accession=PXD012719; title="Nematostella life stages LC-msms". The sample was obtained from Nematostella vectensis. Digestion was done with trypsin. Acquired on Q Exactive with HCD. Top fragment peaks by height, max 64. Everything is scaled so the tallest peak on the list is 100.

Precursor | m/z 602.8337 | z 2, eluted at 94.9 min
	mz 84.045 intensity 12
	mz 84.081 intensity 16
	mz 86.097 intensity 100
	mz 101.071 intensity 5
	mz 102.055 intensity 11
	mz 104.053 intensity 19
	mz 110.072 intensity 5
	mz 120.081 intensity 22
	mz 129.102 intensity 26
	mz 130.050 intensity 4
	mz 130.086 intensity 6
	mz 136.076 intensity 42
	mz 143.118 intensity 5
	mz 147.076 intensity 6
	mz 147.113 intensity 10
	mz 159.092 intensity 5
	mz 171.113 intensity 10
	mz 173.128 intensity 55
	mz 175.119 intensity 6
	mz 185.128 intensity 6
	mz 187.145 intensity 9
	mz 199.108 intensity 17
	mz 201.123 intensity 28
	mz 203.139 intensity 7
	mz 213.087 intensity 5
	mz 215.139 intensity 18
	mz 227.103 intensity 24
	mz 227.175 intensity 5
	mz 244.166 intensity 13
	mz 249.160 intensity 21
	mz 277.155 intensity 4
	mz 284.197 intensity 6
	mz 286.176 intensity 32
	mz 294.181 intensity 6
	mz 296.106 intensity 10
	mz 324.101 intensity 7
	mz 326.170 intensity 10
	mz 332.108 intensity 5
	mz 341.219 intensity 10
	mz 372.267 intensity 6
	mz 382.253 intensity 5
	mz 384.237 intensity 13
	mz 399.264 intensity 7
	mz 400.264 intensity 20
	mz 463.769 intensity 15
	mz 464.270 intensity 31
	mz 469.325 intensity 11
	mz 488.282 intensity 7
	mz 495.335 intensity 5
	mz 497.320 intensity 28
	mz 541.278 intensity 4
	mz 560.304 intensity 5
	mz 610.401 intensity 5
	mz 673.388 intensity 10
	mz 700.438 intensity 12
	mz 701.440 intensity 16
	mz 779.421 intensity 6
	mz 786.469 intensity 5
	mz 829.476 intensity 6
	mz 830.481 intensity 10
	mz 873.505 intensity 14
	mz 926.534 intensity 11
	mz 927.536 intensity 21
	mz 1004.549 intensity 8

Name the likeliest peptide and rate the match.
- SLMSLIQSTPK [99%]

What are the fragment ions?
imm. Q-NH3 = 84.045 | imm. K-NH3 = 84.081 | imm. L/I = 86.097 | imm. Q = 101.071 | imm. M = 104.053 | y1-H2O = 129.102 | y1-NH3 = 130.086 | y1 = 147.113 | a2 = 173.128 | b2 = 201.123 | y2 = 244.166 | y5 = 560.304 | y6 = 673.388 | y7 = 786.469 | y8 = 873.505 | y9 = 1004.549

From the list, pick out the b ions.
b2.

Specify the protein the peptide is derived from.
Endothelin-converting enzyme 1 (NEMVEDRAFT_v1g208887, A7S9L3), residues 323 to 333.

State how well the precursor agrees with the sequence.
Calc. m/z 602.8339, error -0.4 ppm.

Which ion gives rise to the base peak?
m/z 86.097, ion imm. L/I, the immonium ion of leucine or isoleucine.